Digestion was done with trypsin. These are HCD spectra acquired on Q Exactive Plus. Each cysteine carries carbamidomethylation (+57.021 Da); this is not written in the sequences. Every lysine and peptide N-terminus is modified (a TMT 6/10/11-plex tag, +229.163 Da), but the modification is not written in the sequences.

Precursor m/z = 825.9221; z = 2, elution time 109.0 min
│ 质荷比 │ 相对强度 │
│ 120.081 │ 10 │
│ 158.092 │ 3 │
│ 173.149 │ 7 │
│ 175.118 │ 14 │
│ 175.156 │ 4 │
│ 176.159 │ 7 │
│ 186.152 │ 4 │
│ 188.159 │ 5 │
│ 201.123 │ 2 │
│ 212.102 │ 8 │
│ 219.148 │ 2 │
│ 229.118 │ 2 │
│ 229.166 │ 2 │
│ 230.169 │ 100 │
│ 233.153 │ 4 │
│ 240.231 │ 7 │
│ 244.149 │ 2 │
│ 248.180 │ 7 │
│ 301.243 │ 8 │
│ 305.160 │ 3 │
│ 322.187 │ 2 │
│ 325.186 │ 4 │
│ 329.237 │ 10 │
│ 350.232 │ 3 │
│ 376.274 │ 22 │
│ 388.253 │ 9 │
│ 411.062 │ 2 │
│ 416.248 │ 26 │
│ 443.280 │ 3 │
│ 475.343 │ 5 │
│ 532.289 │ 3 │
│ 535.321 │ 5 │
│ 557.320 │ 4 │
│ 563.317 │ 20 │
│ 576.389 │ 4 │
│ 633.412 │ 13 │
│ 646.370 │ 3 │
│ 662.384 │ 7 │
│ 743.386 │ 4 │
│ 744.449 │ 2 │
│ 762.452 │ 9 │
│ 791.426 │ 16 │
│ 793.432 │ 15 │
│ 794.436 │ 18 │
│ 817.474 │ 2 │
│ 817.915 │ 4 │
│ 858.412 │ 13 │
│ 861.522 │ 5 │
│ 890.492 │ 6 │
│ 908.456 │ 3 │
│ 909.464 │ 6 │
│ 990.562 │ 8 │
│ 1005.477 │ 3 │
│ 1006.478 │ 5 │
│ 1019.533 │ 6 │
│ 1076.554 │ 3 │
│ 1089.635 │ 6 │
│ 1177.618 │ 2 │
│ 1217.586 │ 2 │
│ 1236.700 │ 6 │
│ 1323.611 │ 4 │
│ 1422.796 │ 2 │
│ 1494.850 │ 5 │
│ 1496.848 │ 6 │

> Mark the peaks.
* 175.118 = y1 +R
* 322.187 = y2 +F
* 646.370 = y5 +PNL
* 793.432 = y6 +F
* 908.456 = y7 +D
* 329.237 = b1 +V
* 443.280 = b2 +N
* 557.320 = b3 +N
* 743.386 = b5 +AD
* 858.412 = b6 +D
* 1005.477 = b7 +F
* 158.092 = y1-NH3
* 305.160 = y2-NH3
* 532.289 = y4-NH3
* 301.243 = a1
* 325.186 = int PNL
* 120.081 = immonium F
* 230.169 = intact tag

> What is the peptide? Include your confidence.
VNNADDFPNLFR
Assignment confidence: very strong

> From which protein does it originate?
Acetyl-CoA carboxylase 1 (Acaca, Q5SWU9), residues 323 to 334.

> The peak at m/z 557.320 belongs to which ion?
m/z 557.320 is due to b3, that is, the first 3 residues (VNN), charge 1+.

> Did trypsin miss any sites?
Missed sites: 0.